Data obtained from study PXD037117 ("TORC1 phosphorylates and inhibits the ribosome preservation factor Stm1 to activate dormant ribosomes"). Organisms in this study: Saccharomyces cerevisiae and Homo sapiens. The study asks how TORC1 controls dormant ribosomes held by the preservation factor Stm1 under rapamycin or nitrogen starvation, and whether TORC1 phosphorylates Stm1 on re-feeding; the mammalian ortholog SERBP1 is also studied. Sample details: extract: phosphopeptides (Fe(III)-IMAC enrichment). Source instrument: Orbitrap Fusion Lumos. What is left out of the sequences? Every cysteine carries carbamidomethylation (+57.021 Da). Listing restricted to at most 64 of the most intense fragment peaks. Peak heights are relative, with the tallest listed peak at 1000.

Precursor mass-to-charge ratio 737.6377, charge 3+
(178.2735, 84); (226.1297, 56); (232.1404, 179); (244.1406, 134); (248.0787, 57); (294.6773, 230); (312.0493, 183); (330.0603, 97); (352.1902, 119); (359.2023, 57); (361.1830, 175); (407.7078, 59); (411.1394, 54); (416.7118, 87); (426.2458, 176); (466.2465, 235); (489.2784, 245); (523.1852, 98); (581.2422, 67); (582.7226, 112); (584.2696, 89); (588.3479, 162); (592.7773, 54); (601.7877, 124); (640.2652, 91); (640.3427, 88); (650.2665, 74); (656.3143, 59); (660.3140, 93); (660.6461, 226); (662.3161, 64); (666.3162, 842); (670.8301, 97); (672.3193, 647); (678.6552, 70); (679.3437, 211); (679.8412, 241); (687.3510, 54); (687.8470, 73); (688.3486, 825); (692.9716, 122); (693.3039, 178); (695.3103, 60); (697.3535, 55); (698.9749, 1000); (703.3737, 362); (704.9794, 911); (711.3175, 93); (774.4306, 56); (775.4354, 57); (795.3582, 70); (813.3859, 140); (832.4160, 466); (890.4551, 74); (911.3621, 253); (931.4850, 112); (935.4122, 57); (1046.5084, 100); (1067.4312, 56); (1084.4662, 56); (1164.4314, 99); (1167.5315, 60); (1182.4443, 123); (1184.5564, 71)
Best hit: RSS(+79.97)IGSQDSS(+79.97)DVEDVKEGR (0.35) or RSS(+79.97)IGSQDS(+79.97)SDVEDVKEGR (0.25) or RS(+79.97)SIGSQDSS(+79.97)DVEDVKEGR (0.20) or RS(+79.97)SIGSQDS(+79.97)SDVEDVKEGR (0.15)
Observed mass: 2209.891 Da
Assigned peaks for the first candidate: 226.1297: b2-H2O+, 232.1404: y2+, 244.1406: b2+, 294.6773: y5++, 352.1902: y6++, 361.1830: y3+, 407.7078: y7-H2O++, 411.1394: b3+, 416.7118: y7++, 426.2458: b4-H3PO4+, 466.2465: y8++, 489.2784: y4+, 581.2422: b5+, 588.3479: y5+, 601.7877: y11-H3PO4++, 650.2665: b6-H2O+, 703.3737: y6+, 704.9794: precursor-H3PO4+++, 795.3582: y15-H3PO4++, 813.3859: b8-H3PO4+, 832.4160: y7+, 911.3621: b8+, 931.4850: y8+, 1046.5084: y9+, 1182.4443: b11-H3PO4+